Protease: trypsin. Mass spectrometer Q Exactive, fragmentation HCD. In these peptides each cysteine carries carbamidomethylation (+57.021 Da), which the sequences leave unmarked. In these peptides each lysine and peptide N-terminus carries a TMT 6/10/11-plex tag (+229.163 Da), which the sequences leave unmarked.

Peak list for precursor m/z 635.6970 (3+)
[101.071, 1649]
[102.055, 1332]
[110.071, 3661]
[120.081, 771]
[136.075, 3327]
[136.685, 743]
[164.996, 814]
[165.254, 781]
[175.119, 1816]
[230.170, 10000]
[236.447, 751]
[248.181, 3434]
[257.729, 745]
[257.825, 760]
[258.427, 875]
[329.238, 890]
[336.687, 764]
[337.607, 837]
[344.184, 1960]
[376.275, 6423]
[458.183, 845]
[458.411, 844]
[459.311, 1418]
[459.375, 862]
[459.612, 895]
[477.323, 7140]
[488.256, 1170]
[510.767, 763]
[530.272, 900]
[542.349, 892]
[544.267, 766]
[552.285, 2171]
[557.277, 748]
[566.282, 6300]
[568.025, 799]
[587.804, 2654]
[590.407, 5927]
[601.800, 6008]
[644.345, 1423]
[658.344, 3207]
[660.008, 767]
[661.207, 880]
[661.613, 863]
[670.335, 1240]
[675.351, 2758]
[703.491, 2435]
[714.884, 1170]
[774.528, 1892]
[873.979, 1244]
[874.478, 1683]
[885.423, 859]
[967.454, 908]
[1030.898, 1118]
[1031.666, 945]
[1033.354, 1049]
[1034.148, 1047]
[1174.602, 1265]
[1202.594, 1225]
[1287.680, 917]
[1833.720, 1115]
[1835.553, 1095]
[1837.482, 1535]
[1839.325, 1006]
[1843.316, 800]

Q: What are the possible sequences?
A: {"GERDSQTQAILTK": 0.99}

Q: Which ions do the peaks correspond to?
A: 230.170 (tag ion), 477.323 (y2), 376.275 (y1), 566.282 (b8++), 601.800 (b9++), 590.407 (y3), 658.344 (b10++), 703.491 (y4), 344.184 (b4++), 774.528 (y5), 101.071 (imm(Q)), 459.311 (y2-H2O), 102.055 (imm(E)), 1174.602 (a9), 670.335 (b4-NH3), 1202.594 (b9), 714.884 (b11++), 885.423 (b6-NH3), 557.277 (b8-H2O++)